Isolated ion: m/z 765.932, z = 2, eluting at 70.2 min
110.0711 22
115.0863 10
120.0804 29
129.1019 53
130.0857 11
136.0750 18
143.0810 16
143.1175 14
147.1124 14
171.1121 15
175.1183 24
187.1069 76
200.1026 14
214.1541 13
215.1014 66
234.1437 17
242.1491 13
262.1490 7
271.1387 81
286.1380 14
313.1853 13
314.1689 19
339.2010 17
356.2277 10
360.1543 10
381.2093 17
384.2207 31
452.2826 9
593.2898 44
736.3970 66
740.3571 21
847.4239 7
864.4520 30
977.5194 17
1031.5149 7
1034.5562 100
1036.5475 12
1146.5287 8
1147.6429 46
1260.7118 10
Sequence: AAQLLGLQPTYLSR (99%)
PTMs: none
Chemical formula: C69H115N19O20
Monoisotopic mass: 1529.8566 Da
Matched intensity: 54%
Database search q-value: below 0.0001
Protein: Acetoacetate metabolism regulatory protein AtoC (atoC, A0A0K2GID8)
Location: 430-443
Organism: Nitrospira moscoviensis
Peak labels:
- 115.0863: a2
- 136.0750: imm(Y)
- 143.0810: b2
- 143.1175: LG-CO internal
- 171.1121: LG internal
- 175.1183: y1
- 200.1026: AQ internal
- 214.1541: QL-CO internal
- 242.1491: QL internal
- 262.1490: y2
- 271.1387: b3
- 313.1853: AQL internal
- 339.2010: LQP internal
- 356.2277: a4
- 384.2207: b4
- 736.3970: y6
- 847.4239: y7-NH3
- 864.4520: y7
- 1034.5562: y9
- 1147.6429: y10
- 1260.7118: y11
Another precursor seems to contribute: DVVADYKFPDFSK, 2+, precursor 765.87. Ions: y1 147.1124, b2 215.1014, y2 234.1437, b3 314.1689, y3 381.2093, y5 593.2898, y6 740.3571, y8 1031.5149

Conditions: Species of origin: Nitrospira moscoviensis. Recorded for this sample: run type: fraction series; strain: M-1; genome: NZ_CP011801.1; material: cells; medium: NOB mineral salts medium with nitrite; setting: membrane bioreactor, steady state; extract: soluble protein fraction, high pH reversed-phase fractionated; fraction: high pH fraction 6. Enzyme used for proteolysis: trypsin. Tandem mass spectra were obtained on Q Exactive.